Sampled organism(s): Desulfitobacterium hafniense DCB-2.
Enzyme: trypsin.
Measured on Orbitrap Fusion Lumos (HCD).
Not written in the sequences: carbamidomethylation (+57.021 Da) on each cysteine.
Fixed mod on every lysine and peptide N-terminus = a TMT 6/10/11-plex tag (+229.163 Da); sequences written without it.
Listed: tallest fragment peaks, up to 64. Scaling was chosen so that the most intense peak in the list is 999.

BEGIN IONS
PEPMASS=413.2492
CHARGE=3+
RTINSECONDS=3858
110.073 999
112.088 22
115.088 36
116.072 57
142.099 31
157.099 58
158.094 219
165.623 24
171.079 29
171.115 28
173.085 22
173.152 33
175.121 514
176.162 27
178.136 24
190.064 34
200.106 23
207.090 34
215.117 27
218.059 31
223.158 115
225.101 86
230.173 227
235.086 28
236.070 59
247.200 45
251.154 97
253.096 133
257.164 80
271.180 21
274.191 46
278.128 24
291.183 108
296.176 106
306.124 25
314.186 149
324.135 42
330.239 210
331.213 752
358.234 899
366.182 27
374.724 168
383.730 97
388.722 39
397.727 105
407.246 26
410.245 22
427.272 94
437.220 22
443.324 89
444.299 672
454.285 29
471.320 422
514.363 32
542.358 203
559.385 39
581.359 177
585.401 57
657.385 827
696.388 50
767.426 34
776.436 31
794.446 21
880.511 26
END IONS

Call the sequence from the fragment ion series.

The neutral mass is 1236.726 Da for the 3+ precursor at m/z 413.2492.

y ions, from the C-terminus, starting at water plus a proton (19.018):
y1 175.121: +156.103 = R
y2 274.191: +99.070 = V
y3 331.213: +57.022 = G
y4 444.299: +113.086 = L/I
y5 581.359: +137.060 = H
y6 696.388: +115.029 = D
y7 767.426: +71.038 = A
y8 880.511: +113.085 = L/I
Remainder from the last y ion to MH+: 357.22 = Q with the terminal +229.16

Series: b; read from: N-terminus; start: a proton (1.007):
b1 358.234: +357.227 = Q with the terminal +229.16
b2 471.320: +113.086 = L/I
b3 542.358: +71.038 = A
b4 657.385: +115.027 = D
b5 794.446: +137.061 = H

With a calculated mass of 1236.714 Da, QLADHLGVR is the matched peptide. The masses do not tell L from I, so that choice is not read from the ladders.

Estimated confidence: firm
Peak labels: 110.07 = Imm-H; 112.09 = Imm-R-NH3; 157.10 = internal GV; 158.09 = y1-NH3; 171.12 = internal LG; 175.12 = y1; 223.16 = internal HL-CO; 225.10 = internal DH-CO; 230.17 = cleaved tag; 251.15 = internal HL; 253.10 = internal DH; 257.16 = y2-NH3; 274.19 = y2; 291.18 = y5++; 314.19 = y3-NH3; 324.14 = internal ADH; 330.24 = a1; 331.21 = y3; 358.23 = b1; 366.18 = internal DHL; 388.72 = b5-H2O++; 397.73 = b5++; 407.25 = precursor-H2O+++; 427.27 = y4-NH3; 437.22 = internal LADH; 443.32 = a2; 444.30 = y4; 471.32 = b2; 514.36 = a3; 542.36 = b3; 581.36 = y5; 657.39 = b4; 696.39 = y6; 767.43 = y7; 776.44 = b5-H2O; 794.45 = b5; 880.51 = y8